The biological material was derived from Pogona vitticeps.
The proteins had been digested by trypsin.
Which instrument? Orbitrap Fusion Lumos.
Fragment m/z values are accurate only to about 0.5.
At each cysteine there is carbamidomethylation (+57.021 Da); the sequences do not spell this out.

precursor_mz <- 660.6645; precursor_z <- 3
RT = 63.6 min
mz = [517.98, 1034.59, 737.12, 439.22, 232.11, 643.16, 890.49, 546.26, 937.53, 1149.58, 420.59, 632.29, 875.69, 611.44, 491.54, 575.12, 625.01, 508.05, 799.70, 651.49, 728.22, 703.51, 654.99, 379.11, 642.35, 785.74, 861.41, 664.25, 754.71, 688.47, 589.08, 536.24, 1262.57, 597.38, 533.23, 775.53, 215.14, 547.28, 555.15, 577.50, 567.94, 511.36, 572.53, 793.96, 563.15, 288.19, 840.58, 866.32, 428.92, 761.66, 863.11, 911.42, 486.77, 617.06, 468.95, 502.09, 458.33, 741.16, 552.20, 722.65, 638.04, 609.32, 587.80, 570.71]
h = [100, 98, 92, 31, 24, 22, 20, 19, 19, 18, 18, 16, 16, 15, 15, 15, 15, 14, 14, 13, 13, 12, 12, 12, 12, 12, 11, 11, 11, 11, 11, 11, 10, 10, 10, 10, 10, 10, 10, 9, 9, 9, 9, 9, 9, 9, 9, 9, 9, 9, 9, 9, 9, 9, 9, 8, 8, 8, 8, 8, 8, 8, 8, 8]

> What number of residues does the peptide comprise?
It contains 18 residues.

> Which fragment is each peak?
533.23 y5
703.51 y7
840.58 y8
937.53 y9
1034.59 y10
517.98 y10^2
1149.58 y11
688.47 y13^2
737.12 y14^2
379.11 b3
570.71 b10^2
215.14 y2-17
232.11 y2 or b2
654.99 precursor-18^3

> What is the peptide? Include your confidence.
ACFEPLLDPPHGIFGPGR (99%)

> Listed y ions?
y5, y7, y8, y9, y10, y11, y13 and y14.

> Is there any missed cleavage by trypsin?
There are none.

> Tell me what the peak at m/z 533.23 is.
The ion observed at m/z 533.23 is y5. It represents the last 5 residues (FGPGR), charge 1+.

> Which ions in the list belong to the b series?
b3 and b10.